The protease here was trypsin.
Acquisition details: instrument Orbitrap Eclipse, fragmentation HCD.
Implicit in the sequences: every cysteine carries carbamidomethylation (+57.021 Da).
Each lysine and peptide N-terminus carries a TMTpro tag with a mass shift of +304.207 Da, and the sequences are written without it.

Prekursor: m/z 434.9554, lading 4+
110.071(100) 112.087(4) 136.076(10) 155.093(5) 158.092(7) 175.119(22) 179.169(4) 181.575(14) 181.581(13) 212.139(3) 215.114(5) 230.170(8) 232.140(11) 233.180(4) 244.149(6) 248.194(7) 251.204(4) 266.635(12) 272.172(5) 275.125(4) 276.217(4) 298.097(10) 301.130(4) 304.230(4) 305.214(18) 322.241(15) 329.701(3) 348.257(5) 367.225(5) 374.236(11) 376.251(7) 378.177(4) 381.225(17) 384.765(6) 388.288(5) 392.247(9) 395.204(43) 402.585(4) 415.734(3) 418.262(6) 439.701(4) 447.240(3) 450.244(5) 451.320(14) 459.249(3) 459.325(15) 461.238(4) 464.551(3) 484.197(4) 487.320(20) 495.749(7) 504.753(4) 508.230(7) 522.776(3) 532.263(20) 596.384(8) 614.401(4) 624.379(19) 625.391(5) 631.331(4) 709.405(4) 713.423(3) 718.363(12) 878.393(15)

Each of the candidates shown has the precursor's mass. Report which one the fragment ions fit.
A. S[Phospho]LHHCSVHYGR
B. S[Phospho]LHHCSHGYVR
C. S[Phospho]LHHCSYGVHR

A, that is, S[Phospho]LHHCSVHYGR. A count of matched b and y ions gives 10 for A, 6 for B and 6 for C.

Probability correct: 99%
Fragment matches:
| m/z | ion |
|---|---|
| 175.119 | y1 |
| 232.140 | y2 |
| 395.204 | y3 |
| 532.263 | y4 |
| 266.635 | y4^2 |
| 631.331 | y5 |
| 718.363 | y6 |
| 878.393 | y7 |
| 439.701 | y7^2 |
| 508.230 | y8^2 |
| 158.092 | y1-NH3 |
| 215.114 | y2-NH3 |
| 378.177 | y3-NH3 |
| 487.320 | b2-H3PO4 |
| 624.379 | b3-H3PO4 |
| 381.225 | b4-H3PO4^2 |
| 461.238 | b5-H3PO4^2 |
| 504.753 | b6-H3PO4^2 |
| 275.125 | int. HH |
| 298.097 | int. HC |
| 301.130 | int. HY |
| 484.197 | int. HCSV |
| 110.071 | imm H |
| 112.087 | imm R-NH3 |
| 136.076 | imm Y |
| 305.214 | tag ion |